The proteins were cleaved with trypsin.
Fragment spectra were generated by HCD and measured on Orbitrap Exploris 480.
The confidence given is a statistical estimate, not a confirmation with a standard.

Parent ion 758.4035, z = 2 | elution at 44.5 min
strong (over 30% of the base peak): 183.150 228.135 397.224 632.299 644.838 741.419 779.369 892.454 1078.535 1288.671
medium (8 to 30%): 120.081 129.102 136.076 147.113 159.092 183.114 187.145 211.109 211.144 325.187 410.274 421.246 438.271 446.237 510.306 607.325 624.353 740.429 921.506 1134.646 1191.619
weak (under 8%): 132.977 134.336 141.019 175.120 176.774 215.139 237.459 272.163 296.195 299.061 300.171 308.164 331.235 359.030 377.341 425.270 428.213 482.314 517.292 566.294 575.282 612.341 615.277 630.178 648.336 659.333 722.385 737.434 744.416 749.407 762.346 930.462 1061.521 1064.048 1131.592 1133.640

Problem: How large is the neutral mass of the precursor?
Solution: In daltons, 1514.792, from (m/z − 1.00728) × 2.

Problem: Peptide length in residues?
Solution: Number of residues: 13.

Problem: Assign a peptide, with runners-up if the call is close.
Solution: INPLWLFGEGNQK
Confidence in the match: 99%

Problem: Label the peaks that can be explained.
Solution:
147.11 y1
446.24 y4
575.28 y5
632.30 y6
779.37 y7
892.45 y8
1078.54 y9
1191.62 y10
1288.67 y11
644.84 y11 2+
228.14 b2
325.19 b3
438.27 b4
624.35 b5
737.43 b6
129.10 y1-H2O
615.28 y6-NH3
762.35 y7-NH3
211.11 b2-NH3
308.16 b3-NH3
421.25 b4-NH3
607.33 b5-NH3
410.27 a4
183.15 int(PL-CO)
211.14 int(PL)
300.17 int(LW)
397.22 int(PLW)
510.31 int(PLWL)
120.08 Imm-F
159.09 Imm-W

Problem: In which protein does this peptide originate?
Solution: Helix-turn-helix domain protein (Celly_2786, F0RB26, Cellulophaga lytica), residues 60 to 72.